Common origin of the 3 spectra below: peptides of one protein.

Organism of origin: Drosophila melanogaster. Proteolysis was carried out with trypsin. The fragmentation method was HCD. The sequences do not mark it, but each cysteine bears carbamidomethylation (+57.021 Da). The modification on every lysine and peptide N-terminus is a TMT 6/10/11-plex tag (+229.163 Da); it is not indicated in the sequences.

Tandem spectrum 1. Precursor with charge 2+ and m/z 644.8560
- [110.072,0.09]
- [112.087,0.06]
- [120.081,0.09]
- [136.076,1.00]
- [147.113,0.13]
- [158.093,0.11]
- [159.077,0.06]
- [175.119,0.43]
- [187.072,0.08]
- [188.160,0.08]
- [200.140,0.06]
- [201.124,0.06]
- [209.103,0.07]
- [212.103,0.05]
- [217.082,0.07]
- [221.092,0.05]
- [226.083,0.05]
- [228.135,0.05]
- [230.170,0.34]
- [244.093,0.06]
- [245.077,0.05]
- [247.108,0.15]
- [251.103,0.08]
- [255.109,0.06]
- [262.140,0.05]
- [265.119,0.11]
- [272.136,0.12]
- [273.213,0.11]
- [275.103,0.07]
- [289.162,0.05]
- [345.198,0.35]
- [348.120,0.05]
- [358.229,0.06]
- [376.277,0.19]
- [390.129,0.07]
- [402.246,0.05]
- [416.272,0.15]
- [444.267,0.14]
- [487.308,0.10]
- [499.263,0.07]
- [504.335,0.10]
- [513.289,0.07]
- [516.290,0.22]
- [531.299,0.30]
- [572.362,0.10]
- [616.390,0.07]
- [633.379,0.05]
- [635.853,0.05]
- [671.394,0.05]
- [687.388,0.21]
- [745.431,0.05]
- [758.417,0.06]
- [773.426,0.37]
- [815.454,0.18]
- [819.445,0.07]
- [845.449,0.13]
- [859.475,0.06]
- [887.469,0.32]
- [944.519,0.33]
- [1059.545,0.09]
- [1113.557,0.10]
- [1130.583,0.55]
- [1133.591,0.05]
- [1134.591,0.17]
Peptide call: DVSLENINR
Conf.: secure
Fragment assignments: immonium R-NH3 112.087, y1-NH3 158.093, y1 175.119, cleaved tag 230.170, y2-NH3 272.136, y2 289.162, b1 345.198, y3 402.246, a2 416.272, b2 444.267, y4-NH3 499.263, b3-H2O 513.289, y4 516.290, b3 531.299, precursor-H2O(2+) 635.853, a5 745.431, y6 758.417, b5 773.426, y7 845.449, a6 859.475, b6 887.469, y8 944.519

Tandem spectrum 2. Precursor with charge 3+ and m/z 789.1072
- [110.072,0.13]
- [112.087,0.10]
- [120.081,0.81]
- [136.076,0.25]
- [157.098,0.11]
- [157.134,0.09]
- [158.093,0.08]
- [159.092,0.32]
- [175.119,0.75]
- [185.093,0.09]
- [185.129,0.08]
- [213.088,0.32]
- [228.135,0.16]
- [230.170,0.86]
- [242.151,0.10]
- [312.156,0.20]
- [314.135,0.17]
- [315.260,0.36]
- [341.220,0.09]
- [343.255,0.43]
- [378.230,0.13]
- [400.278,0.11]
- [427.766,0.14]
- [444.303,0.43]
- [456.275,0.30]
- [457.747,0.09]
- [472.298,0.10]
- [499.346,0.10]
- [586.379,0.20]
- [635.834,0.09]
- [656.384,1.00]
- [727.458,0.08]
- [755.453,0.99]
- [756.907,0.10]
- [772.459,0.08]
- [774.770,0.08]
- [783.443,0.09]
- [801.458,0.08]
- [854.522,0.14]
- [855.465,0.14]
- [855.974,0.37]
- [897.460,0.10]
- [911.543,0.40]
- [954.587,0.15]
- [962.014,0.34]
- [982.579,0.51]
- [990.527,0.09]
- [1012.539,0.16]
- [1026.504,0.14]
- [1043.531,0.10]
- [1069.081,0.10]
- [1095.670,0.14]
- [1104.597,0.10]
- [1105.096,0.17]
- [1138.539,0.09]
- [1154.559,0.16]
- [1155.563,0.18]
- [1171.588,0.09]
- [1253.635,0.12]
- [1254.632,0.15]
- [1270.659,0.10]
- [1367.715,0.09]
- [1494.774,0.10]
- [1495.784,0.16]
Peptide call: ITPDVVGAIVQEATTYFRR
Conf.: secure
Fragment assignments: immonium R-NH3 112.087, immonium F 120.081, immonium Y 136.076, VG internal 157.098, AI-CO internal 157.134, y1-NH3 158.093, y1 175.119, PD-CO internal 185.093, AI internal 185.129, PD internal 213.088, VQ internal 228.135, cleaved tag 230.170, GAI internal 242.151, PDV internal 312.156, TPD internal 314.135, a1 315.260, IVQ internal 341.220, b1 343.255, b2 444.303, y7(2+) 457.747, y10(2+) 635.834, b4 656.384, a5 727.458, b5 755.453, b6 854.522, y15(2+) 855.465, y7-NH3 897.460, b7 911.543, a8 954.587, b8 982.579, y8-NH3 1026.504, y8 1043.531, b9 1095.670, y9-NH3 1154.559, y9-NH3+i 1155.563, y9 1171.588, y10-NH3 1253.635, y10-NH3+i 1254.632, y10 1270.659, y13-NH3 1494.774, y13-NH3+i 1495.784

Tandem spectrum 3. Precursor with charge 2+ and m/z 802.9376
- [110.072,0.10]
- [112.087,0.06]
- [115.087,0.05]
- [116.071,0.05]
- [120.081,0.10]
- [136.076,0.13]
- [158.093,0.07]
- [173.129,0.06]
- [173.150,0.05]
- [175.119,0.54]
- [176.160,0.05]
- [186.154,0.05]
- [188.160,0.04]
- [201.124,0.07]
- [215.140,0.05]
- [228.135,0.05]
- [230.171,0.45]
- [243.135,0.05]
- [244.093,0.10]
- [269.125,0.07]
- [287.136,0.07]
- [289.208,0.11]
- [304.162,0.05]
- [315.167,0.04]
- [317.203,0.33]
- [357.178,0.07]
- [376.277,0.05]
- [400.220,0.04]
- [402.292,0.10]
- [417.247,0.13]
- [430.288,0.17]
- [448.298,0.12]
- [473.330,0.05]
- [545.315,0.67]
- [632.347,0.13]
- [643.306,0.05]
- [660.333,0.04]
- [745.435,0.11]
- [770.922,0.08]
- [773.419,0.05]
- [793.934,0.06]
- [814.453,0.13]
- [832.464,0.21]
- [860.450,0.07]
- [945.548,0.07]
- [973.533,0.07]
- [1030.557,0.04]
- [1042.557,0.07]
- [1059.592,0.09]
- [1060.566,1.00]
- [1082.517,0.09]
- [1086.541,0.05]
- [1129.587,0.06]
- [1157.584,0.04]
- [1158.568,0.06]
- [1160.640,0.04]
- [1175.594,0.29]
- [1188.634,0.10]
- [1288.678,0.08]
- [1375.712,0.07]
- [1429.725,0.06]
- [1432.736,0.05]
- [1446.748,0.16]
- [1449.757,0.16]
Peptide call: SLDSLSINELER
Conf.: secure
Fragment assignments: immonium R-NH3 112.087, y1-NH3 158.093, SL-CO internal 173.129, y1 175.119, SL internal 201.124, EL-CO internal 215.140, IN internal 228.135, cleaved tag 230.171, EL internal 243.135, NE internal 244.093, y2-NH3 287.136, a1 289.208, y2 304.162, SIN internal 315.167, b1 317.203, INE internal 357.178, y3-NH3 400.220, a2 402.292, y3 417.247, b2 430.288, b3 545.315, b4 632.347, y5-NH3 643.306, y5 660.333, b5 745.435, y6 773.419, precursor-H2O(2+) 793.934, b6-H2O 814.453, b6 832.464, y7 860.450, b7 945.548, y8 973.533, b8-NH3 1042.557, b8 1059.592, y9 1060.566, y10-H2O 1157.584, y10-NH3 1158.568, a9 1160.640, y10 1175.594, b9 1188.634, y11 1288.678

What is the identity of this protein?
Leucine-rich PPR motif-containing protein, mitochondrial (bsf, Q9VJ86).

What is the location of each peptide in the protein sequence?
ITPDVVGAIVQEATTYFRR (569-587), SLDSLSINELER (651-662), DVSLENINR (1344-1352).

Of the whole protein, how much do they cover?
The protein has 1412 residues and they cover 40 of them (3%).